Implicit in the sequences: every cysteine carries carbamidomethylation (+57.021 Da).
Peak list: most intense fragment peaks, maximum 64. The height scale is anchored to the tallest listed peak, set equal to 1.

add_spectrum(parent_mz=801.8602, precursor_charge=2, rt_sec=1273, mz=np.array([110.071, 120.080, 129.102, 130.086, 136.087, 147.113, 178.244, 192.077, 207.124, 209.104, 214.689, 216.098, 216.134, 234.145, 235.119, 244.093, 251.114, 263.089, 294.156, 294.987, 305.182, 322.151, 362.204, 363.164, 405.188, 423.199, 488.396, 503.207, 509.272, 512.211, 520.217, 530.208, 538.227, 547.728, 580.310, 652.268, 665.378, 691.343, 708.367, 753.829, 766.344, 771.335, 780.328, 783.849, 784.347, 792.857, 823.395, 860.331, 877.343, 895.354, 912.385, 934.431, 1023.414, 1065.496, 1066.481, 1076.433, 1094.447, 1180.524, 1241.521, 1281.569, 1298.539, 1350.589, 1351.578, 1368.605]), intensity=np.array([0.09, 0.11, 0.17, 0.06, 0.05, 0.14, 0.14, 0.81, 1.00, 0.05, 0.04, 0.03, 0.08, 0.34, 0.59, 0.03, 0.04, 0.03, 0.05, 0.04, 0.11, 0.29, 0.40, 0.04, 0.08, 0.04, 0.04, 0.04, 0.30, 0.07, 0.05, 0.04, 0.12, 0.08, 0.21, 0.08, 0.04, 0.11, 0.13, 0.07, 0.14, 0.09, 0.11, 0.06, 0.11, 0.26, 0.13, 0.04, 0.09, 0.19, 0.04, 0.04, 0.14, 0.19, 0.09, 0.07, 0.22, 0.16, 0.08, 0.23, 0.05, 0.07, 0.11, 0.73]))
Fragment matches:
imm H: 110.07
imm F: 120.08
y1-H2O: 129.10
y1-NH3: 130.09
y1: 147.11
a2: 207.12
internal-GAS: 216.10
y2-H2O: 216.13
y2: 234.15
b2: 235.12
internal-QD: 244.09
a3: 294.16
y3: 305.18
b3: 322.15
y4: 362.20
internal-FGAS: 363.16
b4-H2O: 405.19
b4: 423.20
b9-H2O++: 503.21
y5: 509.27
b9++: 512.21
b5-H2O: 520.22
b5: 538.23
b10++: 547.73
y6: 580.31
b6: 652.27
y7-NH3: 691.34
y7: 708.37
b7: 780.33
p-H2O++: 792.86
y8: 823.40
b8-H2O: 877.34
b8: 895.35
y9-NH3: 934.43
b9: 1023.41
y10: 1065.50
b10-H2O: 1076.43
b10: 1094.45
y11: 1180.52
b11: 1241.52
y12: 1281.57
b12: 1298.54
y13-H2O: 1350.59
b13-H2O: 1351.58
y13: 1368.61
Peptide candidates:
- [Delta:H(2)C(2)]-AHSTDNQDQAFGASK (prob. 40%)
Measured neutral mass: 1601.706 Da

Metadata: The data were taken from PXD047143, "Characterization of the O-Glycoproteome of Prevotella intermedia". The sample under study is from Prevotella intermedia ATCC 25611 = DSM 20706. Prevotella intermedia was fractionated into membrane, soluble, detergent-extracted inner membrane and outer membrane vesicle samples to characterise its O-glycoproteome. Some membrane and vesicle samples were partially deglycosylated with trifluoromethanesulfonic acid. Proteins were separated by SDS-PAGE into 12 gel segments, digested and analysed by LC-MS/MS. Proteolysis: trypsin. MS instrument: Orbitrap Fusion Lumos.